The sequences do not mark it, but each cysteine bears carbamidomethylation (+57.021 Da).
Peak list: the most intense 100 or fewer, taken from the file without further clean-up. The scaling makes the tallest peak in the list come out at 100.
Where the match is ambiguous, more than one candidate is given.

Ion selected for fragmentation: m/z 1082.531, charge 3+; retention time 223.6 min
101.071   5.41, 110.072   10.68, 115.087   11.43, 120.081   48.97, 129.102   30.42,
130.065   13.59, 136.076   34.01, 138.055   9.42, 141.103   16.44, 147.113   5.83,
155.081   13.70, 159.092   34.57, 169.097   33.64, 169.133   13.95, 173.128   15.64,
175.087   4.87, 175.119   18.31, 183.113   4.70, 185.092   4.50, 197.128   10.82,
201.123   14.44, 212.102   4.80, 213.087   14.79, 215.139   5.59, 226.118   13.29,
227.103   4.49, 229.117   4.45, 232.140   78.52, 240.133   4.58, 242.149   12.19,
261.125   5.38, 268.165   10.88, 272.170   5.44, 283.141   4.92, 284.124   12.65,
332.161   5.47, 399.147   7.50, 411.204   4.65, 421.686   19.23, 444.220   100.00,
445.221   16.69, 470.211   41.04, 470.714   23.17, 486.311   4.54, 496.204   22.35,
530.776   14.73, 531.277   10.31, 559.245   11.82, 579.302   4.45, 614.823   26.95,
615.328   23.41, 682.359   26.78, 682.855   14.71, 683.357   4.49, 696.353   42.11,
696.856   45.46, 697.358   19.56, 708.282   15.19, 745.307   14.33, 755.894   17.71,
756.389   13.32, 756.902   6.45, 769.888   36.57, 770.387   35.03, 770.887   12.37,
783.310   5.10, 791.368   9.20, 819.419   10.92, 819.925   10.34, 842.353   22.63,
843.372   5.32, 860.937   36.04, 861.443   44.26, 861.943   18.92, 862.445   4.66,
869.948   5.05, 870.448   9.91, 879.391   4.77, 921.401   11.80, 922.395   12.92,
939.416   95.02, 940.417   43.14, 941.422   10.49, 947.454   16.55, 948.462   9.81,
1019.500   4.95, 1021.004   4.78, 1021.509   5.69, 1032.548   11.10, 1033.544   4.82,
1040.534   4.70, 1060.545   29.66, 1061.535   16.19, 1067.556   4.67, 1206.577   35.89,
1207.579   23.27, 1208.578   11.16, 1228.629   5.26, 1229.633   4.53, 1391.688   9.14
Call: [-17.0265]-QLWWGHRIPAYFVTVSDPAVPPGEDPDGR
Probability correct: 99%
Alternatives: -
Modifications: cyclisation to pyroglutamate on the N-terminus
Chemical formula: C151H213N39O42
Theoretical neutral mass: 3244.5730 Da
Explained intensity: 82%
Taxon: Homo sapiens
Interpreted peaks:
- y4, 444.220
- y9, 939.416
- y2, 232.140
- Imm-F, 120.081
- b11^2+ 13C, 696.856
- b14-17^2+, 861.443
- y9 13C, 940.417
- b11^2+, 696.353
- y9^2+, 470.211
- b12^2+, 769.888
- b14-18^2+, 860.937
- y12, 1206.577
- b12^2+ 13C, 770.387
- Imm-W, 159.092
- Imm-Y, 136.076
- PA internal, 169.097
- b8, 1060.545
- b10^2+, 614.823
- b10^2+ 13C, 615.328
- y12 13C, 1207.579
- y9^2+ 13C, 470.714
- y8, 842.353
- PPGED internal, 496.204
- b11^2+ 13C2, 697.358
- y8^2+, 421.686
- b14-17^2+ 13C, 861.943
- y1, 175.119
- y4 13C, 445.221
- b7, 947.454
- PA-28 internal, 141.103
- VT-28 internal, 173.128
- DP internal, 213.087
- b8^2+, 530.776
- VT internal, 201.123
- y7, 745.307
- PG internal, 155.081
- y9-17, 922.395
- DPA internal, 284.124
- b12^2+ 13C2, 770.887
- y5, 559.245
- y9-18, 921.401
- y12 13C2, 1208.578
- a8, 1032.548
- b13^2+, 819.419
- PAV internal, 268.165
- a2, 197.128
- Imm-H, 110.072
- y9 13C2, 941.422
- b13^2+ 13C, 819.925
- b8^2+ 13C, 531.277
- b14^2+ 13C, 870.448
- b7 13C, 948.462
- b6, 791.368
- b11, 1391.688
- PAY internal, 332.161
- Imm-Q, 101.071
- b10, 1228.629
- b14^2+, 869.948
- a8 13C, 1033.544
- VT-18 internal, 183.113
- b14-17^2+ 13C2, 862.445
- b3, 411.204
- b10 13C, 1229.633
- DP-28 internal, 185.092
- b9^2+, 579.302

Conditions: Derived from Homo sapiens. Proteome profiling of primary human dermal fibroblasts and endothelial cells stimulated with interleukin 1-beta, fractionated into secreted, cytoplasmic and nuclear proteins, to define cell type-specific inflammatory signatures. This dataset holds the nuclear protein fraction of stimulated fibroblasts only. Experimental condition: material: fibroblast cells; treatment: interleukin 1-beta; extract: nuclear protein fraction; method: data-dependent LC-MS/MS, Q Exactive, label-free. The proteins had been digested by trypsin. Fragmentation by HCD.